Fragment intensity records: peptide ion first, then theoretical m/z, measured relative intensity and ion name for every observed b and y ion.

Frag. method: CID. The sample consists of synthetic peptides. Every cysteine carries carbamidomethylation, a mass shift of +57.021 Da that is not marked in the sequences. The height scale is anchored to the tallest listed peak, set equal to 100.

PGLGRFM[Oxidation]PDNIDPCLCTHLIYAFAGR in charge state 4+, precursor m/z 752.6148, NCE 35
<pre>
[388.200:4] (b7++)
[450.246:3] (y4)
[481.288:1] (b5)
[494.239:12] (b9++)
[521.283:4] (y5)
[524.290:2] (y9++)
[551.261:14] (b10++)
[560.278:16] (y14+++)
[574.814:1] (y10++)
[598.620:3] (y15+++)
[607.803:13] (b11++)
[628.357:2] (b6)
[654.830:1] (y11++)
[665.316:48] (b12++)
[674.329:2] (y17+++)
[684.346:12] (y6)
[699.982:6] (b18+++)
[711.372:7] (y12++)
[712.672:2] (y18+++)
[713.843:2] (b13++)
[737.676:7] (b19+++)
[745.022:6] (y19+++)
[775.392:13] (b7)
[791.387:5] (y13++)
[793.858:1] (b14++)
[797.430:11] (y7)
[829.725:2] (b21+++)
[839.913:100] (y14++)
[843.057:2] (y21+++)
[850.400:3] (b15++)
[853.404:2] (b22+++)
[872.445:2] (b8)
[895.091:5] (y22+++)
[897.427:40] (y15++)
[902.427:3] (b23+++)
[910.515:5] (y8)
[914.098:12] (y23+++)
[930.416:4] (b16++)
[951.793:11] (y24+++)
[953.969:5] (y16++)
[987.472:3] (b9)
[1010.990:14] (y17++)
[1047.573:2] (y9)
[1049.469:2] (b18++)
[1101.515:2] (b10)
[1117.030:6] (y19++)
[1148.621:1] (y10)
[1214.599:2] (b11)
[1308.652:1] (y11)
[1329.626:4] (b12)
</pre>

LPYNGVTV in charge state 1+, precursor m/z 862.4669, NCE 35
<pre>
[374.207:10] (b3)
[375.224:29] (y4)
[488.250:23] (b4)
[489.267:5] (y5)
[545.272:16] (b5)
[644.340:100] (b6)
[652.330:10] (y6)
[745.388:35] (b7)
[749.383:37] (y7)
</pre>

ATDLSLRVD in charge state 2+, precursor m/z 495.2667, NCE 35
<pre>
[173.092:9] (b2)
[233.113:23] (y2)
[288.119:20] (b3)
[379.214:21] (b7++)
[389.214:32] (y3)
[401.203:34] (b4)
[409.224:7] (y7++)
[428.748:66] (b8++)
[459.748:13] (y8++)
[488.235:11] (b5)
[502.298:39] (y4)
[589.330:100] (y5)
[601.319:12] (b6)
[702.414:26] (y6)
[757.420:61] (b7)
[817.441:61] (y7)
[856.489:28] (b8)
</pre>